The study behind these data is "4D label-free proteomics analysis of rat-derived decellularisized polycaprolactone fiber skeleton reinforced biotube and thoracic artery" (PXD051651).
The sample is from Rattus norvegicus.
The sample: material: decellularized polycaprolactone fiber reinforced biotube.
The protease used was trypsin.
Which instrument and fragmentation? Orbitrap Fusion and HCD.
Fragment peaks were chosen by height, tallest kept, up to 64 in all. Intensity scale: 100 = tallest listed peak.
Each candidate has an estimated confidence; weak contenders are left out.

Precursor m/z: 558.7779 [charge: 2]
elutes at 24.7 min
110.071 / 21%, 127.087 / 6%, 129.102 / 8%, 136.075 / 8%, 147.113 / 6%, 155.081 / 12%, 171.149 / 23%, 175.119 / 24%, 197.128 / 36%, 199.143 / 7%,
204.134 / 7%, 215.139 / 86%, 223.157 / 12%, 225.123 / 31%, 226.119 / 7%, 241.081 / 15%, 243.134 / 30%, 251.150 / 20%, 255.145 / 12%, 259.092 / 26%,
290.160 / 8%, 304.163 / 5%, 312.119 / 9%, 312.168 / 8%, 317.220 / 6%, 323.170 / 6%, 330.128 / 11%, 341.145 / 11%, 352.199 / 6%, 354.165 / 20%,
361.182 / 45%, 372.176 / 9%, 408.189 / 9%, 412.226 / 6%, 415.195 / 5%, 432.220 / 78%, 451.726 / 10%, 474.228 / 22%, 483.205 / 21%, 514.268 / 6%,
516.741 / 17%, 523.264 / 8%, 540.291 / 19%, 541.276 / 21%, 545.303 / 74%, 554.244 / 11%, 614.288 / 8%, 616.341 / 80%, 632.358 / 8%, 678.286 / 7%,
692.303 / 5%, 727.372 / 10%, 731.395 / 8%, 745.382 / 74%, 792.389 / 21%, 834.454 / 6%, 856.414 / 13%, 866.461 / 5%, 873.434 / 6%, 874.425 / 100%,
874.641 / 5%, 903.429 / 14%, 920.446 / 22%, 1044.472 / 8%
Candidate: ELEEALAGER, probability 0.99
Mods: none; Molecular formula: C46H77N13O19; Mass error: -4.1 ppm; Backbone bonds with an ion: 8 of 9; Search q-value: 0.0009; Residues the ladder does not order: E1-L2
Ions assigned:
874.425,y8
215.139,a2
616.341,y6
432.220,y4
745.382,y7
545.303,y5
361.182,y3
225.123,b2-H2O
243.134,b2
259.092,int EE
175.119,y1
483.205,b4-H2O
354.165,b3-H2O
241.081,int EE-H2O
856.414,y8-H2O
554.244,b5-H2O
330.128,int EEA
727.372,y7-H2O
372.176,b3
312.119,int EEA-H2O
415.195,y4-NH3
304.163,y2